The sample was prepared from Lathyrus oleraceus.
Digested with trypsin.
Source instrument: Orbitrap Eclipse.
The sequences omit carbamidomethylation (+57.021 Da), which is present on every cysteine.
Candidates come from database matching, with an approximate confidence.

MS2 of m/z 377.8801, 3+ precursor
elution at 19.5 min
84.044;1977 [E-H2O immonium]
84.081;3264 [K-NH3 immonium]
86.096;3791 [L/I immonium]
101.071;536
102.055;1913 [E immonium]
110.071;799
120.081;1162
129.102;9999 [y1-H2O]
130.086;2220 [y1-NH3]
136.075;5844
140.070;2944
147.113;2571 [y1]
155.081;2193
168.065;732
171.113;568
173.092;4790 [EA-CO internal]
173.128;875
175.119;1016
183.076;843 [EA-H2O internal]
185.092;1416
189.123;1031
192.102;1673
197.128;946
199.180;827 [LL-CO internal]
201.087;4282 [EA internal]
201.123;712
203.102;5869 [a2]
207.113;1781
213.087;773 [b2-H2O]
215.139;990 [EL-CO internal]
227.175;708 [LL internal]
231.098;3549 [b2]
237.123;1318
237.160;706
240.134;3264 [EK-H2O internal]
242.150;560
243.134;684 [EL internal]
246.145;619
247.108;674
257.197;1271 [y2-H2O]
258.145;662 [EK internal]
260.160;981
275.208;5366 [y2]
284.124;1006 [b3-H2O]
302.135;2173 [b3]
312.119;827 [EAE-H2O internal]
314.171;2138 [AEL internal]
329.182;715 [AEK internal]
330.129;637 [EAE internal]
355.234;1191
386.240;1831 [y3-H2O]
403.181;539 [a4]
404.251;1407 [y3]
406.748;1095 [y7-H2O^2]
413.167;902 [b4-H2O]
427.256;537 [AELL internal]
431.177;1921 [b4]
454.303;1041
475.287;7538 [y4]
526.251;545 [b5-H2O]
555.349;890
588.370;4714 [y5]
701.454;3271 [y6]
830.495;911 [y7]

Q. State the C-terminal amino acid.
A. Lysine, symbol K.

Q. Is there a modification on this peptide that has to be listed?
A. Nope.

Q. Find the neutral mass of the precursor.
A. 1130.618 Da, which is the difference m/z − 1.00728 multiplied by 3.

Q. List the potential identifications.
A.
* TEAELLAEKK	99%

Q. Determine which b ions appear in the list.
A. b2, b3 and b4.

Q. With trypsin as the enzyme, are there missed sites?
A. No cut occurred after K9, so the count is 1.

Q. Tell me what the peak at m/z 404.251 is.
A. The peak at m/z 404.251 is the ion y3, which here means the last 3 residues (EKK), charge 1+.

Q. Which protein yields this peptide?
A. Malate dehydrogenase [NADP], chloroplastic (P21528, Pisum sativum), residues 407 to 416 (not unique: other genes encoding it, 1).